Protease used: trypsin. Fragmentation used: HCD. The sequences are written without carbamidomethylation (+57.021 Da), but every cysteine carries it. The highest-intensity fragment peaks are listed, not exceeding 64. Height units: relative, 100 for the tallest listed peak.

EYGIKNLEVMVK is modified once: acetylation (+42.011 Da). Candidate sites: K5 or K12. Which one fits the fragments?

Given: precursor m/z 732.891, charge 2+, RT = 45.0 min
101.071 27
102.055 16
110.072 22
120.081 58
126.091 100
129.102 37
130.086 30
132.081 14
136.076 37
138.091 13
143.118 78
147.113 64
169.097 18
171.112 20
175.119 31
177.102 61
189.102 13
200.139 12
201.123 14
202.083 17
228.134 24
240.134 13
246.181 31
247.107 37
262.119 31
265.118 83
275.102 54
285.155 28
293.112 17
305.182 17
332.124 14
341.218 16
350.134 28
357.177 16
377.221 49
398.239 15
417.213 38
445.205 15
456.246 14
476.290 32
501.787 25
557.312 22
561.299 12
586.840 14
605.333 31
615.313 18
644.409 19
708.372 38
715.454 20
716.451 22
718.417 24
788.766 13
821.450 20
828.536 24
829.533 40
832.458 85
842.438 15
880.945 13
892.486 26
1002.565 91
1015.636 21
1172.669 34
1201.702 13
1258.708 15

Checked against y1 at 147.113, y3 at 377.221 and y7 at 832.458: K5 fits, no fit for K12. K5 carries the modification: EYGIK[Acetyl]NLEVMVK.

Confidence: fairly high, 90%
Peaks accounted for: a1 = 102.06, K(ac)-NH3 immonium = 126.09, y1-H2O = 129.10, y1-NH3 = 130.09, Y immonium = 136.08, K(ac) immonium = 143.12, y1 = 147.11, internal GI = 171.11, internal NL-CO = 200.14, internal NL = 228.13, y2 = 246.18, a2 = 265.12, b2-H2O = 275.10, internal K[Acetyl]N = 285.16, b2 = 293.11, b3-H2O = 332.12, internal GIK[Acetyl] = 341.22, b3 = 350.13, internal NLE = 357.18, y3 = 377.22, internal IK[Acetyl]N = 398.24, b4-H2O = 445.21, internal NLEV = 456.25, y4 = 476.29, y8^2+ = 501.79, y10^2+ = 586.84, y5 = 605.33, b5-H2O = 615.31, y6 = 718.42, y7 = 832.46, b7-H2O = 842.44, y8 = 1002.57, y10 = 1172.67